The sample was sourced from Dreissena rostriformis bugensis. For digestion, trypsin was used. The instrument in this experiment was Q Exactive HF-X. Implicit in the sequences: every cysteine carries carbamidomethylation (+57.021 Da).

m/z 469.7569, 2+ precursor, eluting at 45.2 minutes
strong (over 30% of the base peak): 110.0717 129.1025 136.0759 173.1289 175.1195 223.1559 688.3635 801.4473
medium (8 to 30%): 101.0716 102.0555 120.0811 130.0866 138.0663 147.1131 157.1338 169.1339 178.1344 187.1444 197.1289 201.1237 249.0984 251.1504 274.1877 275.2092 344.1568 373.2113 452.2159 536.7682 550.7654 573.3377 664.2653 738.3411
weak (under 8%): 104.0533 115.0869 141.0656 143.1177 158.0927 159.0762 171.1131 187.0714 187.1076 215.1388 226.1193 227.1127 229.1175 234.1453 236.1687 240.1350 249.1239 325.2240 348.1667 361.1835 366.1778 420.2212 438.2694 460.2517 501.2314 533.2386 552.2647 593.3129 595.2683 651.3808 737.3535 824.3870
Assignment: HIDLVADR
Estimated probability: 99%
Theoretical neutral mass: 937.4981 Da | Mass error: +1.2 ppm | Matched intensity: 44% | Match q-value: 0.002 | Precursor neutral mass: 937.499 Da | Cleavage: one end was not made by the enzyme | Residues whose order the peaks leave open: A6-D7
Peak identities: y1 at 175.1195, y3 at 361.1835, y4 at 460.2517, y5 at 573.3377, y6 at 688.3635, y7 at 801.4473, b2 at 251.1504, b3 at 366.1778, b4²⁺ at 240.1350, y1-NH3 at 158.0927, y3-NH3 at 344.1568, b3-H2O at 348.1667, a2 at 223.1559, internal VA-CO at 143.1177, internal AD-CO at 159.0762, internal VA at 171.1131, internal AD at 187.0714, internal ID-CO at 201.1237, internal ID at 229.1175, imm H at 110.0717